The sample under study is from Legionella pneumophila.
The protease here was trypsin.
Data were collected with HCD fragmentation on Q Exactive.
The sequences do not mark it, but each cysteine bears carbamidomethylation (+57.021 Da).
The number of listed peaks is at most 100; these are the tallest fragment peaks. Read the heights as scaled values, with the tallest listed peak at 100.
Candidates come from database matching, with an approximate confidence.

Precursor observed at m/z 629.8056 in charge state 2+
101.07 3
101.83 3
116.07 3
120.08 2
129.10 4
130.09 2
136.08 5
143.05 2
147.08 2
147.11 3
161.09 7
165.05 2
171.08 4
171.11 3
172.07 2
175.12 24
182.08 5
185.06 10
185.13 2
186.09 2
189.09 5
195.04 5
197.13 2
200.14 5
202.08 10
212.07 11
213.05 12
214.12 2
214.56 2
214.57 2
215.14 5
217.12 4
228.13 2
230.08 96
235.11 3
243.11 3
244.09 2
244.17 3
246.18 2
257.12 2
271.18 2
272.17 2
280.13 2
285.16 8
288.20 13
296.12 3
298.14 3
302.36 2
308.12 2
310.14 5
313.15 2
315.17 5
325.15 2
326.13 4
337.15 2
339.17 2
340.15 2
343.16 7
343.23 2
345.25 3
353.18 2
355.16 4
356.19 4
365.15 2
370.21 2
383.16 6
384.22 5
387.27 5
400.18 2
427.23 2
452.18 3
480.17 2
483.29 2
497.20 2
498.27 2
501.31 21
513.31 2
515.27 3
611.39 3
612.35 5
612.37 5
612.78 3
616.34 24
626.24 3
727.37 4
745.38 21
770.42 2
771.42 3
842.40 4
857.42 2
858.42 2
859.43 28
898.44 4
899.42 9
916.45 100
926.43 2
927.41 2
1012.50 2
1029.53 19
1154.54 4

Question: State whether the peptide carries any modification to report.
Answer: No modification to report.

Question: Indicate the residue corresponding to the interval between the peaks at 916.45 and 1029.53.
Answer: Between the peaks lies a gap of 113.08, matching leucine or isoleucine (L/I), for which the residue mass is 113.08.

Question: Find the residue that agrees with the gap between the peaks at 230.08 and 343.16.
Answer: It works out to 113.08, which fits leucine or isoleucine (L/I) (residue mass 113.08).

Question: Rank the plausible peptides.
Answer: DNLGNEDNVLR (99%)

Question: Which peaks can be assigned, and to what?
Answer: 171.11 -> internal LG | 172.07 -> internal GN | 175.12 -> y1 | 200.14 -> internal NL-CO | 202.08 -> a2 | 212.07 -> b2-H2O | 213.05 -> b2-NH3 | 214.12 -> internal NV | 228.13 -> internal NL | 230.08 -> b2 | 244.09 -> internal NE | 271.18 -> y2-NH3 | 285.16 -> internal NLG | 288.20 -> y2 | 315.17 -> a3 | 325.15 -> b3-H2O | 326.13 -> b3-NH3 | 343.16 -> b3 | 383.16 -> b4-NH3 | 387.27 -> y3 | 400.18 -> b4 | 497.20 -> b5-NH3 | 501.31 -> y4 | 515.27 -> y9 2+ | 616.34 -> y5 | 626.24 -> b6-NH3 | 727.37 -> y6-H2O | 745.38 -> y6 | 842.40 -> y7-NH3 | 859.43 -> y7 | 898.44 -> y8-H2O | 899.42 -> y8-NH3 | 916.45 -> y8 | 1012.50 -> y9-NH3 | 1029.53 -> y9